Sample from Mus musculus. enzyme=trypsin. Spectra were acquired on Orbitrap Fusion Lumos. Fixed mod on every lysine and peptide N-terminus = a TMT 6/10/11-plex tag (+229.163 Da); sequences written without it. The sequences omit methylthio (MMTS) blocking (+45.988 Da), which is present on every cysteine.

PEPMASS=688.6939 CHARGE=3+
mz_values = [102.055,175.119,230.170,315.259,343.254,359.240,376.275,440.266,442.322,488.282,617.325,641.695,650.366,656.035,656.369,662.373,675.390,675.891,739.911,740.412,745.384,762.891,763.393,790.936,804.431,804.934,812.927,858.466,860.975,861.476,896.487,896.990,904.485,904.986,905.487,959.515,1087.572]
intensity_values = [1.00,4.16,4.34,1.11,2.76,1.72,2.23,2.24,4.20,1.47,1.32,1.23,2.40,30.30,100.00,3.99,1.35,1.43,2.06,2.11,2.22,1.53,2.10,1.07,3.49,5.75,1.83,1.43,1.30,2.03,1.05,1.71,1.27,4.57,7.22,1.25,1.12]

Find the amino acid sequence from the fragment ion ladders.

The neutral mass calculated from the precursor m/z 688.6939 and charge 3+ is 2063.060 Da.

From the C-terminus, the y series, with water plus one proton (19.018) as its origin:
y1 175.119: +156.101 = R
y3 359.240: +184.121 = a gap (could be A + L/I, in either order)
y4 488.282: +129.042 = E
y5 617.325: +129.043 = E
y6 745.384: +128.059 = Q
y7 858.466: +113.082 = L/I
y8 959.515: +101.049 = T
y9 1087.572: +128.057 = Q
Subtract the last y ion from the whole peptide (MH+): 976.50 = an unread stretch

b ladder, starting at 1.007 for a proton, read from the N-terminus:
b1 343.254: +342.247 = L/I with the terminal +229.16
b2 442.322: +99.068 = V

Between the cleavages of b 442.322 and y 1087.572, by the precursor mass: 535.18 = an unread stretch

What the steps support is LV<gap 535.18>QTLQEE<gap 184.121>R; they leave the rest open. Mass does not tell L from I, so L stands for either.

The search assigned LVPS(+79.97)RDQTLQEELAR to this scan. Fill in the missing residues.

535.18: PS(+79.97)RD, 535.179 by calculation
184.121: LA, 184.121 by calculation
Whole peptide: calculated 2063.062 Da, measured 2063.060.

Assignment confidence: 99%
Fragment ions: 656.04 [precursor-H3PO4+++], 804.93 [b12-H3PO4++ isotope], 230.17 [tag ion], 442.32 [b2], 175.12 [y1], 804.43 [b12-H3PO4++], 343.25 [b1], 440.27 [b6-H3PO4++], 745.38 [y6], 740.41 [b11-H3PO4++ isotope], 763.39 [y13-H3PO4++ isotope], 739.91 [b11-H3PO4++], 861.48 [b13-H3PO4++ isotope], 359.24 [y3], 896.99 [b14-H3PO4++ isotope], 762.89 [y13-H3PO4++], 488.28 [y4], 858.47 [y7], 675.89 [b10-H3PO4++ isotope], 675.39 [b10-H3PO4++], 617.33 [y5], 860.98 [b13-H3PO4++], 959.52 [y8], 1087.57 [y9], 315.26 [a1], 896.49 [b14-H3PO4++], 102.06 [immonium E]